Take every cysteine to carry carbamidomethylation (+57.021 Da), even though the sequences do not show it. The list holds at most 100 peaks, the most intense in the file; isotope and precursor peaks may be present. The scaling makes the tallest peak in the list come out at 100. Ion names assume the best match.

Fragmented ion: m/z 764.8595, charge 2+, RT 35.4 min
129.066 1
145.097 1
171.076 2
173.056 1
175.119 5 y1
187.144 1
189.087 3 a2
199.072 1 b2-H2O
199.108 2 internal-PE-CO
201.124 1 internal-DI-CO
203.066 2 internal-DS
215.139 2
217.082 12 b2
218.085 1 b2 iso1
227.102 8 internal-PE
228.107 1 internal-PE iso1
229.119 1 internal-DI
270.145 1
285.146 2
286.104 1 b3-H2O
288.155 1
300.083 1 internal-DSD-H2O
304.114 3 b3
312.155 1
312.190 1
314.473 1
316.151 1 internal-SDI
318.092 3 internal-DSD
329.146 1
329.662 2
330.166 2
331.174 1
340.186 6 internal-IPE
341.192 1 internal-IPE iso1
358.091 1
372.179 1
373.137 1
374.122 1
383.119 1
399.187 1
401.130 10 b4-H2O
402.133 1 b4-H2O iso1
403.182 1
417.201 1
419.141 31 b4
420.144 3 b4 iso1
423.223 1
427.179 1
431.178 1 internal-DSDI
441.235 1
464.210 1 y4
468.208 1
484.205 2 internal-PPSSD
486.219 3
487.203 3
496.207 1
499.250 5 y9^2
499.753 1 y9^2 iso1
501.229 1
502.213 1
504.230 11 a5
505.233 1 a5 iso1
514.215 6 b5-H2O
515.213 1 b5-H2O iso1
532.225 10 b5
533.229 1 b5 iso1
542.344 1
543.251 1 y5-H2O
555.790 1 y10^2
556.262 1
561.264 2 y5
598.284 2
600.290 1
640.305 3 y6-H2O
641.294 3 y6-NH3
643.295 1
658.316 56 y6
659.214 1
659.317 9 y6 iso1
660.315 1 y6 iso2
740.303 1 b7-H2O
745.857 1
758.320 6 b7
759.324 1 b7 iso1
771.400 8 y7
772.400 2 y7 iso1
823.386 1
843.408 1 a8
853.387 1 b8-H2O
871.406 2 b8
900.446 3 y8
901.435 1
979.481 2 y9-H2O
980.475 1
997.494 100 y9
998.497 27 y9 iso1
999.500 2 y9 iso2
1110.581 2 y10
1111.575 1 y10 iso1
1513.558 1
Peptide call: TDSDIPEIPPSSDR 0.99
Mods: none | Molecular formula: C63H101N17O27 | Theoretical neutral mass: 1527.7053 Da | Explained intensity: 91% | Protein: Phosphatidate cytidylyltransferase 1 (CDS1, Q92903) | Organism: Homo sapiens | Neutral mass: 1527.704 Da | Residues whose order the peaks leave open: T1-D2, S11-D13

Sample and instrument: Species sampled: Homo sapiens. Digestion protease: trypsin. Note that fragmentation was by HCD.